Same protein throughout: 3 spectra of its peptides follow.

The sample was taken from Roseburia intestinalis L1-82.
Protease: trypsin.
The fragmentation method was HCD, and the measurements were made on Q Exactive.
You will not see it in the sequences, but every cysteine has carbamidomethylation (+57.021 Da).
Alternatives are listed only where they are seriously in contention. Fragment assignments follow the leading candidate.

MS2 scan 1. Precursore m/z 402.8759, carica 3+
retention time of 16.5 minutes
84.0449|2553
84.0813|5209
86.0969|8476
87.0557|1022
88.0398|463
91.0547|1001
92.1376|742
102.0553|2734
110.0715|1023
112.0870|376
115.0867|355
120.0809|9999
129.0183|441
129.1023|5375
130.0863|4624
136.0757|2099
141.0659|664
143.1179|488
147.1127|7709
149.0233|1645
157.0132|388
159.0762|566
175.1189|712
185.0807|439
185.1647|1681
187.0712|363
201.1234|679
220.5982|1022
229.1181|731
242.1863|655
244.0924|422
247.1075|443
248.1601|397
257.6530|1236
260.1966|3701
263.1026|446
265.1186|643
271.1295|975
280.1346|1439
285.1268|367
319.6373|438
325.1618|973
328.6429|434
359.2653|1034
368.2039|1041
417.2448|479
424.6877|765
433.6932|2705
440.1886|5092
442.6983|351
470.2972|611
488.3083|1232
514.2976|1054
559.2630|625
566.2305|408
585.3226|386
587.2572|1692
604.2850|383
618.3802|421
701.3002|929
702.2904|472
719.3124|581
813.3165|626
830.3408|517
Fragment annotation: immonium E-H2O 84.04, immonium K-NH3 84.08, immonium L/I 86.10, immonium N 87.06, immonium D 88.04, a1 102.06, immonium R-NH3 112.09, immonium F 120.08, y1-H2O 129.10, y1-NH3 130.09, y1 147.11, a2 159.08, b2 187.07, int EV-CO 201.12, b4-H2O++ 220.60, int EV 229.12, y2-H2O 242.19, int NE 244.09, y2 260.20, int DF 263.10, b3-H2O 325.16, y3 359.27, b4-H2O 440.19, y4-H2O 470.30, y4 488.31, y5-NH3 585.32, b5-H2O 587.26, b6-H2O 701.30, b6-NH3 702.29, b6 719.31, b7-H2O 830.34
Shortlist:
1) EGRDFNEVIK	0.99

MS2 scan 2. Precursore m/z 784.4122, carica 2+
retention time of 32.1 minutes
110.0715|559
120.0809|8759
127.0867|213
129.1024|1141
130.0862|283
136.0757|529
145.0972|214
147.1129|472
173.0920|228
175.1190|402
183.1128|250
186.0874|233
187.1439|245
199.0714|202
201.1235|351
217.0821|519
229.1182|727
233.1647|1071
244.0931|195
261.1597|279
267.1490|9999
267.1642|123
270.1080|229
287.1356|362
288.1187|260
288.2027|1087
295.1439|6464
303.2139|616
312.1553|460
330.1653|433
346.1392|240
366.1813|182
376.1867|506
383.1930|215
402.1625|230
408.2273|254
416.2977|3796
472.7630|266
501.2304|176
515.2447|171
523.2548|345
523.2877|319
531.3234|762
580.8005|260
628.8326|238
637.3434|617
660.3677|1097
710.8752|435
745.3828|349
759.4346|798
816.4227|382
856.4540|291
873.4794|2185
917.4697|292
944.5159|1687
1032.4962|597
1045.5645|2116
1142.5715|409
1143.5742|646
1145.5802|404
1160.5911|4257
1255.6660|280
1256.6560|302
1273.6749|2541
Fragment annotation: immonium F 120.08, y1-H2O 129.10, y1-NH3 130.09, int TA-CO 145.10, y1 147.11, int TA 173.09, int AN 186.09, int DT-H2O 199.07, int ID-CO 201.12, int DT 217.08, int ID 229.12, int FI-CO 233.16, int FI 261.16, a2 267.15, int DTA-H2O 270.11, int TAN 287.14, int DTA 288.12, b2 295.14, y2 303.21, int IDT-H2O 312.16, int IDT 330.17, int FID 376.19, int DTAN 402.16, b3 408.23, y3 416.30, y8++ 472.76, b4 523.25, y9++ 523.29, y4 531.32, y10++ 580.80, y11-NH3++ 628.83, y11++ 637.34, y5 660.37, y12++ 710.88, y6 759.43, y7-NH3 856.45, y7 873.48, y8 944.52, y9 1045.56, y10-H2O 1142.57, y10-NH3 1143.57, y10 1160.59, y11-H2O 1255.67, y11-NH3 1256.66, y11 1273.67
Shortlist:
1) FFIDTANVEDIRK	0.99

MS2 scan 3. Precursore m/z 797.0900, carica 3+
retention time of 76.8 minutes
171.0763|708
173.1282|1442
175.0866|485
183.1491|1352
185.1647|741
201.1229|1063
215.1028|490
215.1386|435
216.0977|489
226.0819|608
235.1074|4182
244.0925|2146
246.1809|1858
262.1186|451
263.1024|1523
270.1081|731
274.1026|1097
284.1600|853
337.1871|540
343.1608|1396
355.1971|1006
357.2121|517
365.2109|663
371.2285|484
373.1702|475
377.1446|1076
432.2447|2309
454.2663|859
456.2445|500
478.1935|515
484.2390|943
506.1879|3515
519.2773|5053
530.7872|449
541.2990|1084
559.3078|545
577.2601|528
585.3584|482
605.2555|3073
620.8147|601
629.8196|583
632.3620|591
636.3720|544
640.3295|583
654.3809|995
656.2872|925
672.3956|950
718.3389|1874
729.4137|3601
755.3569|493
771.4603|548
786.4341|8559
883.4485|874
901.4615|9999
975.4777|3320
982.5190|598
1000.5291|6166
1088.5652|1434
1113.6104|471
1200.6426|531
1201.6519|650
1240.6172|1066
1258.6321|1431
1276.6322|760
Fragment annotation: int SI-CO 173.13, int SI 201.12, int VD 215.10, int IT 215.14, int NE-CO 216.10, int NE-H2O 226.08, a2 235.11, int NE 244.09, y2 246.18, int FN 262.12, b2 263.10, int DGP 270.11, int SGE 274.10, int NEV 343.16, int GPIS 355.20, y3-H2O 357.21, y7++ 365.21, int IKE 371.23, int SGEV 373.17, b3 377.14, y4 432.24, int NEVI 456.24, a4 478.19, int PISGE 484.24, b4 506.19, y5 519.28, a5 577.26, b5 605.26, b11-H2O++ 629.82, y6 632.36, b6 718.34, y7 729.41, y8 786.43, y9-H2O 883.45, y9 901.46, b8 975.48, y10-H2O 982.52, y10 1000.53, b9 1088.57, y11 1113.61, y12 1200.64, y12 isotope 1201.65, b11-H2O 1258.63, b11 1276.63
Shortlist:
1) DFNEVIKEITSIVDGPISGEVK	0.99

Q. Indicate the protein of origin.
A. Probable transaldolase (fsa, C7GDM0).

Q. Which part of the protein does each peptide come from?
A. FFIDTANVEDIRK (3-15), EGRDFNEVIK (35-44), DFNEVIKEITSIVDGPISGEVK (38-59).

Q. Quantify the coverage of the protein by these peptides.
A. Coverage by residue: 38 of 217 (18%).